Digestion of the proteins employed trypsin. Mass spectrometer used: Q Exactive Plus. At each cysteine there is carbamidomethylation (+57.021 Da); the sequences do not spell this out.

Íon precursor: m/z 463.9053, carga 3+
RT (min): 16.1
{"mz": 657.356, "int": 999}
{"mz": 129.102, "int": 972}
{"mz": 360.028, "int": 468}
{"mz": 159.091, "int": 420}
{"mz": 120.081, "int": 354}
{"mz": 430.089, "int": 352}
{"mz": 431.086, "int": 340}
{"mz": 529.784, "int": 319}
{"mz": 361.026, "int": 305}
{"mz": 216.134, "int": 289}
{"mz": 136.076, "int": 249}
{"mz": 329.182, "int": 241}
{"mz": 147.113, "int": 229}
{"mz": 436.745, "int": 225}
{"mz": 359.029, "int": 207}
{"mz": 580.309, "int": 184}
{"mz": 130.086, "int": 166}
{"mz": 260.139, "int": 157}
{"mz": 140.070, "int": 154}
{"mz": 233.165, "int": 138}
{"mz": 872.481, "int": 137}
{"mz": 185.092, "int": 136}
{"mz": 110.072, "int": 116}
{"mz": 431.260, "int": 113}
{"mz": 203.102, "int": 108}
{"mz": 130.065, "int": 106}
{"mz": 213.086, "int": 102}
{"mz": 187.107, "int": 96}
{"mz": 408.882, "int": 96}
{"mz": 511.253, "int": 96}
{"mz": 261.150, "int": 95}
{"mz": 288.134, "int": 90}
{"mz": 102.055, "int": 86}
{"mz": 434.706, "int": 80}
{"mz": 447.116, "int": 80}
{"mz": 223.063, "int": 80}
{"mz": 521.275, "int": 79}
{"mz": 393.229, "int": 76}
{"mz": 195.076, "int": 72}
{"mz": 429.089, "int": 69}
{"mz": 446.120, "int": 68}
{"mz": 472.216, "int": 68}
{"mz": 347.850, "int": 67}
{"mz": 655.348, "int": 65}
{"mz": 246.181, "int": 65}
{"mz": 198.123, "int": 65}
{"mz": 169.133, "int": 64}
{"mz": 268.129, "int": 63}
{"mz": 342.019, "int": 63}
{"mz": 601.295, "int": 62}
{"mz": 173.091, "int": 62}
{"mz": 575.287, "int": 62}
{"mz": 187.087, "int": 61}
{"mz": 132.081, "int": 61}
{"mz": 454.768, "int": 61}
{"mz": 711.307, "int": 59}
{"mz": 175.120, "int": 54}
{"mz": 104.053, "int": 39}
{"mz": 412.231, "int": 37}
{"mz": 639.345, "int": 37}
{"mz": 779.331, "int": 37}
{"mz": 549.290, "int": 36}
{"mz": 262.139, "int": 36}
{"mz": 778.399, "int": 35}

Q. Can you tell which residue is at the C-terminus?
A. Lysine, i.e. K.

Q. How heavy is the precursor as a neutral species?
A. From (m/z − 1.00728) × 3 we get 1388.694 Da.

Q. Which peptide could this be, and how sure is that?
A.
- ETTWSKPEGQVK	0.99

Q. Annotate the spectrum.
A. a1 at 102.055 | y1-H2O at 129.102 | y1-NH3 at 130.086 | y1 at 147.113 | W immonium at 159.091 | a2 at 203.102 | b2-H2O at 213.086 | y4 2+ at 216.134 | y2 at 246.181 | y6 2+ at 329.182 | y7 2+ at 393.229 | y4 at 431.260 | y8 2+ at 436.745 | internal PEGQV at 511.253 | y9-NH3 2+ at 521.275 | y9 2+ at 529.784 | y10 2+ at 580.309 | y6-H2O at 639.345 | y6 at 657.356 | y8 at 872.481

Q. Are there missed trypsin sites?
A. No missed sites.

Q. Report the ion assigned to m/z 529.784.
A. The ion observed at m/z 529.784 is y9 2+. It represents the last 9 residues (WSKPEGQVK), charge 2+.

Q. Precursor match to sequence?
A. Theoretical m/z 463.9051; mass error +0.3 ppm.